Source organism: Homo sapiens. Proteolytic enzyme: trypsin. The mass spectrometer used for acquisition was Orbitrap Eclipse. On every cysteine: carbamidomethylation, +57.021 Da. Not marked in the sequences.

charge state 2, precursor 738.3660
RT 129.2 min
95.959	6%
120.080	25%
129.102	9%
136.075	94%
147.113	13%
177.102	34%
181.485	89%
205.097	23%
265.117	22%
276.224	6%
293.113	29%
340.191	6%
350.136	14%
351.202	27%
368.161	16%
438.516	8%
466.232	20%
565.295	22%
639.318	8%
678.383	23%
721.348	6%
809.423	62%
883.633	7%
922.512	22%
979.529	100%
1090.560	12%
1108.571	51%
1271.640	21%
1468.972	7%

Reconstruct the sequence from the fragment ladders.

The precursor, m/z 738.3660 with charge state 2+, has neutral mass 1474.717 Da.

y series, read from the C-terminus, beginning at water plus a proton (19.018):
y1 147.113: +128.095 = K
y3 351.202: +204.089 = perhaps F + G (order unknown)
y4 466.232: +115.030 = D
y5 565.295: +99.063 = V
y6 678.383: +113.088 = L/I
y7 809.423: +131.040 = M
y8 922.512: +113.089 = L/I
y9 979.529: +57.017 = G
y10 1108.571: +129.042 = E
y11 1271.640: +163.069 = Y
Gap between the last y ion and the whole peptide (MH+): 204.08 = perhaps F + G (order unknown)

b series read N-terminus first; origin at a proton (1.007):
b2 205.097: +204.090 = perhaps F + G (order unknown)
b3 368.161: +163.064 = Y

What the steps support is <gap 204.090>YEGLMLVD<gap 204.089>K; they leave the rest open. I and L are not distinguished.

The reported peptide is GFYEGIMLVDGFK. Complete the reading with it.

Gap 204.090 -> GF (204.090)
Gap 204.089 -> GF (204.090)
Calculated mass 1474.717 Da; observed 1474.717 Da.

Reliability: 99%
Labelled peaks: 979.53 [y9], 136.08 [Y immonium], 809.42 [y7], 1108.57 [y10], 177.10 [a2], 293.11 [internal YE], 351.20 [y3], 120.08 [F immonium], 205.10 [b2], 678.38 [y6], 565.30 [y5], 922.51 [y8], 265.12 [internal YE-28], 1271.64 [y11], 466.23 [y4], 368.16 [b3], 350.14 [internal YEG], 147.11 [y1], 1090.56 [y10-18], 129.10 [y1-18]